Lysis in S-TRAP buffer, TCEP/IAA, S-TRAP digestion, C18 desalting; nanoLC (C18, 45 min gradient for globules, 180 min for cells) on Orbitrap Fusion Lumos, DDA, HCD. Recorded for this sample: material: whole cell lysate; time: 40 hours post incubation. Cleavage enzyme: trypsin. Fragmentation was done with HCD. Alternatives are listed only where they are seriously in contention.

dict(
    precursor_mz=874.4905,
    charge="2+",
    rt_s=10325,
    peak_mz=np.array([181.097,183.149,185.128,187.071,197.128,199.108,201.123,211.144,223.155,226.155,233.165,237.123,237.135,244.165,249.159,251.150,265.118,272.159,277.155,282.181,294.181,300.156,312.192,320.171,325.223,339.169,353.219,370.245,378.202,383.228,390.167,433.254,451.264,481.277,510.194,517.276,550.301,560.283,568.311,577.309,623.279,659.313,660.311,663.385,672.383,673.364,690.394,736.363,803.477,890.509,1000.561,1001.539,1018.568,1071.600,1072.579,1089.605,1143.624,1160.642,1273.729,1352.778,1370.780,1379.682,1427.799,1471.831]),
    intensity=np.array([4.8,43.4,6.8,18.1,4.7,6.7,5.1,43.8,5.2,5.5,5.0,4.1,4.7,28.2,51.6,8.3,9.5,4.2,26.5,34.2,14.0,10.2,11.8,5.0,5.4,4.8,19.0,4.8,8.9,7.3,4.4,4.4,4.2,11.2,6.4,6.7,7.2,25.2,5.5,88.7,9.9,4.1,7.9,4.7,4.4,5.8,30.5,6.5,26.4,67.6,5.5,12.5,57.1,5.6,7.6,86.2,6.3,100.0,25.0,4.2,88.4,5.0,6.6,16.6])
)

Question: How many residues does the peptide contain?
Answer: A total of 16 residues.

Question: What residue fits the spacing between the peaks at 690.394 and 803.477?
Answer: The gap amounts to 113.083; the matching residue is leucine or isoleucine (L/I) at residue mass 113.084.

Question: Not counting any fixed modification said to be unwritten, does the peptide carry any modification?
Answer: Nope.

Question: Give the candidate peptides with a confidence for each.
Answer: IYTPLAAQSILPGFTR
Confidence: 99%

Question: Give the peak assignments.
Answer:
- internal TP-H2O, 181.097
- internal PL-CO, 183.149
- internal LA, 185.128
- internal TP, 199.108
- internal SI, 201.123
- internal PL, 211.144
- internal YT-CO, 237.123
- a_2, 249.159
- internal YT, 265.118
- b_2, 277.155
- internal PLA, 282.181
- internal TPL-H2O, 294.181
- internal TPL, 312.192
- internal PLAA, 353.219
- b_3, 378.202
- internal TPLA, 383.228
- internal PLAAQ, 481.277
- y_5-NH3, 560.283
- internal PLAAQS, 568.311
- y_5, 577.309
- y_6-H2O, 672.383
- y_6-NH3, 673.364
- y_6, 690.394
- y_7, 803.477
- y_8, 890.509
- y_9-H2O, 1000.561
- y_9-NH3, 1001.539
- y_9, 1018.568
- y_10-H2O, 1071.600
- y_10-NH3, 1072.579
- y_10, 1089.605
- y_11-NH3, 1143.624
- y_11, 1160.642
- y_12, 1273.729
- y_13-H2O, 1352.778
- y_13, 1370.780
- y_14, 1471.831